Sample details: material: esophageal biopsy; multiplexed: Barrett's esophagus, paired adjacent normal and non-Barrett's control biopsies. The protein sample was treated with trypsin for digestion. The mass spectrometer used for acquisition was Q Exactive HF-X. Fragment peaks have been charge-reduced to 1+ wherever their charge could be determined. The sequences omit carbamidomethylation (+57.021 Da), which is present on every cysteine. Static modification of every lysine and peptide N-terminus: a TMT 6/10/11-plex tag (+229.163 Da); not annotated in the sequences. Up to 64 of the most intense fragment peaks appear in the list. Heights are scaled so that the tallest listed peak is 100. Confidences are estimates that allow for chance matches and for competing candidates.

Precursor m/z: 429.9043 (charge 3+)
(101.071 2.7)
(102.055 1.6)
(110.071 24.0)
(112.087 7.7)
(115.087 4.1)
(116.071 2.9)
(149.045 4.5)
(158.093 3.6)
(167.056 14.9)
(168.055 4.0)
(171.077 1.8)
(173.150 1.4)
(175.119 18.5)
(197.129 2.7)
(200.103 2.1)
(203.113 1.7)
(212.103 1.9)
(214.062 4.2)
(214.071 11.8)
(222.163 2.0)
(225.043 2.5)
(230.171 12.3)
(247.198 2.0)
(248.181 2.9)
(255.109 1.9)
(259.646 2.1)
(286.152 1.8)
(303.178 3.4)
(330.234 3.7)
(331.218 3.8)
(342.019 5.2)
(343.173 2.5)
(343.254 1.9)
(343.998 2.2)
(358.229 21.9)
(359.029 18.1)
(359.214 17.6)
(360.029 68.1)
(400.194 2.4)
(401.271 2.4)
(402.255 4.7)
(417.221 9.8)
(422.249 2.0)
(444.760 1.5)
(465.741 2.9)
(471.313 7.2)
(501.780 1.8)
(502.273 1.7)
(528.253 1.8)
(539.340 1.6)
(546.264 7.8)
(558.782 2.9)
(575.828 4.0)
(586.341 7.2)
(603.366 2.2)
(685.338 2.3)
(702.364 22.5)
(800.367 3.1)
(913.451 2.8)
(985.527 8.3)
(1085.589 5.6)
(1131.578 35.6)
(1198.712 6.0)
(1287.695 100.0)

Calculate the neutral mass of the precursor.
1286.691 Da, calculated as (m/z − 1.00728) × 3.

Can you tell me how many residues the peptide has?
It contains 8 residues.

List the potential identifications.
QIDRENQR (99%)

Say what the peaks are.
ion	m/z
immonium Q	101.071
immonium E	102.055
immonium R-NH3	112.087
y(1)-NH3+	158.093
y(1)+	175.119
whole tag	230.171
y(2)-NH3+	286.152
y(2)+	303.178
a(1)+	330.234
y(5)-NH3++	343.173
b(1)+	358.229
y(3)-NH3+	400.194
y(3)+	417.221
y(7)++	465.741
b(2)+	471.313
y(4)-H2O+	528.253
y(4)+	546.264
b(3)+	586.341
y(5)-NH3+	685.338
y(5)+	702.364
y(6)-NH3+	800.367
y(7)-NH3+	913.451
b(6)+	985.527
precursor+	1287.695

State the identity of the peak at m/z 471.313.
The identity of the m/z 471.313 peak is b(2)+: the first 2 residues (QI), charge 1+.